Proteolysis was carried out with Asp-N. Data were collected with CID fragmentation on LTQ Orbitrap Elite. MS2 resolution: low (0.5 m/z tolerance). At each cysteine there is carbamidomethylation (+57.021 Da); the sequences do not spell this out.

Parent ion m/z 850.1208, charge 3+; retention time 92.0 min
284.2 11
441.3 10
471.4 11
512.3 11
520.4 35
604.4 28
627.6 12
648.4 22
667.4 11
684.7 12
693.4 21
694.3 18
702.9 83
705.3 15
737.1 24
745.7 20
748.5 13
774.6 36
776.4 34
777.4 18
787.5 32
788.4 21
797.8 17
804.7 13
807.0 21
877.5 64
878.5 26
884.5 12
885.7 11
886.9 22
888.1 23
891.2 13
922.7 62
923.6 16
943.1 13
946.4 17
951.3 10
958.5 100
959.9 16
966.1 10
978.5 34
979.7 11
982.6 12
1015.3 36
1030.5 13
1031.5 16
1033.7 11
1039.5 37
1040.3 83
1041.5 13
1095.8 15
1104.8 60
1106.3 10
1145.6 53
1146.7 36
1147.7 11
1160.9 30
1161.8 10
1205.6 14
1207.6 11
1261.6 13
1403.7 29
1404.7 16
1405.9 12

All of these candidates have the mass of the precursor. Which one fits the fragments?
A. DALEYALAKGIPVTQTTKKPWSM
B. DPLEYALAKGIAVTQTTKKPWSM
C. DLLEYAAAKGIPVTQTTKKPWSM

DLLEYAAAKGIPVTQTTKKPWSM, option C. Matches (b and y ions) = 15 for A, 14 for B and 20 for C.

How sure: very high, 99%
Annotation:
b_4: 471.4
y_4: 520.4
y_10++: 604.4
y_5: 648.4
y_12-H2O++ or y_19+++: 693.4
b_6: 705.3
y_6 or b_7: 776.4
y_14++: 787.5
y_7: 877.5
y_7 iso1: 878.5
y_16++ or b_17++: 886.9
y_17++: 922.7
b_18++: 951.3
y_18++ or b_9-NH3: 958.5
y_8: 978.5
y_8 iso1: 979.7
b_19++: 1015.3
y_19++: 1039.5
b_11: 1145.6
b_11 iso1: 1146.7
y_21++: 1160.9
y_10: 1207.6
y_12: 1403.7
y_12 iso1: 1404.7